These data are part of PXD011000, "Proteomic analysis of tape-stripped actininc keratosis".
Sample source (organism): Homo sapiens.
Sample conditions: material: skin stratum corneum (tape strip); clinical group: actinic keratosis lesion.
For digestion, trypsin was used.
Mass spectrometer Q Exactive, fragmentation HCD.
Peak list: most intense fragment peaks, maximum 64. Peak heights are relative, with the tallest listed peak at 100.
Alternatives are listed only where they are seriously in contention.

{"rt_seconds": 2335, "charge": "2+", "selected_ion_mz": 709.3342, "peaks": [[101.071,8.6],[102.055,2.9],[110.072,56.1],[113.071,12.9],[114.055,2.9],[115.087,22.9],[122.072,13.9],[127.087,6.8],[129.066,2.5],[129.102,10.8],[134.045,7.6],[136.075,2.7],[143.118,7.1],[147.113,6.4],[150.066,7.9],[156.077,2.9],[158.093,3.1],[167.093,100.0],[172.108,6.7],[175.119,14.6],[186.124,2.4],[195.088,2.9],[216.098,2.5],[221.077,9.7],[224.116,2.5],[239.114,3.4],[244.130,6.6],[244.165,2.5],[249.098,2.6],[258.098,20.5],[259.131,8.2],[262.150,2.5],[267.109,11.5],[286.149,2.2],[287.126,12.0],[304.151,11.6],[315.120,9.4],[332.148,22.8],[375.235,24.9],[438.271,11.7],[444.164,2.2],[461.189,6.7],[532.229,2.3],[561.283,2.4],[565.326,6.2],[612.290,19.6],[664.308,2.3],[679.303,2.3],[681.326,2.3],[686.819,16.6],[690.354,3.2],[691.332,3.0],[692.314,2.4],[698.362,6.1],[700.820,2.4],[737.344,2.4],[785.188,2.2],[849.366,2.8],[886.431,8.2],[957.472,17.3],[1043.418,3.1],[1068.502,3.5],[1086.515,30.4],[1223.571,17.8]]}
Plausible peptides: {"[+57.0215]-HHEASTHADISR": "low", "H[+57.0215]HEASTHADISR": "low"}
The doubt is over which residue is modified.
From protein: Filaggrin (FLG, P20930)
Organism: Homo sapiens
Neutral mass: 1416.654 Da
What each peak is, taking the likeliest candidate:
ion	m/z
y1+	175.119
y2+	262.150
y3+	375.235
y6+	698.362
y8+	886.431
y9+	957.472
y10+	1086.515
y11+	1223.571
y11++	612.290
b1+	195.088
b2+	332.148
b3+	461.189
b4+	532.229
b9+	1043.418
y1-NH3+	158.093
y6-NH3+	681.326
y10-H2O+	1068.502
a1+	167.093
a2+	304.151
prec-NH3++	700.820
int TH	239.114
int HE-H2O	249.098
int HE	267.109
E immonium	102.055
H immonium	110.072